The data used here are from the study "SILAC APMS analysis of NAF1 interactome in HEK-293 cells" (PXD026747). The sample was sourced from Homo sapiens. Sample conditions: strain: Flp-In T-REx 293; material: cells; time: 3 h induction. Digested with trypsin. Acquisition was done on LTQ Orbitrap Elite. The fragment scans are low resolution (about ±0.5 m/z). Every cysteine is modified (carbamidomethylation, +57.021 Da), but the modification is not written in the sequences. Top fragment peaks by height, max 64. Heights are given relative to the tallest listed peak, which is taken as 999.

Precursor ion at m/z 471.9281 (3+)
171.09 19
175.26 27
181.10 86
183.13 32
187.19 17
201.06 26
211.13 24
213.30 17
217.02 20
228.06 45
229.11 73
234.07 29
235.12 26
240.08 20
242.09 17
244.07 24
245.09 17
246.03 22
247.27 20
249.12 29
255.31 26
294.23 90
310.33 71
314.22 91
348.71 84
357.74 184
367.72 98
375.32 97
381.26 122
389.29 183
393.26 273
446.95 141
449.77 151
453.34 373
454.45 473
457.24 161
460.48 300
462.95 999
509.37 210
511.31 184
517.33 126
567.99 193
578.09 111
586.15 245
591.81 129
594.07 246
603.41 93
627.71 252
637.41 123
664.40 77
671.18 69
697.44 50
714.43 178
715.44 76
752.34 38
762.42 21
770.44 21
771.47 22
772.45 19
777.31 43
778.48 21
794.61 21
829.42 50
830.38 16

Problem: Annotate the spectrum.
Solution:
mz,ion
181.10,y(1)
255.31,y(4)++
294.23,y(2)
381.26,y(3)
389.29,b(6)++
453.34,b(7)++
509.37,y(4)
517.33,b(4) or b(8)++
637.41,y(5)
664.40,b(5)
777.31,b(6)
778.48,b(6) 13C

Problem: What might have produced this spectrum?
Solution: LHHEFLQQSLR(+6.02)
Certainty: confident
Next best: none in contention

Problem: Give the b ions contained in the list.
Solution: b5, b6 and b7.

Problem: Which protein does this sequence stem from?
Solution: Mediator of RNA polymerase II transcription subunit 23 (MED23, Q9ULK4), residues 453 to 463.

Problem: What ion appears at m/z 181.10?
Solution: The ion y(1) gives the peak at m/z 181.10; it corresponds to the last residue (R), charge 1+.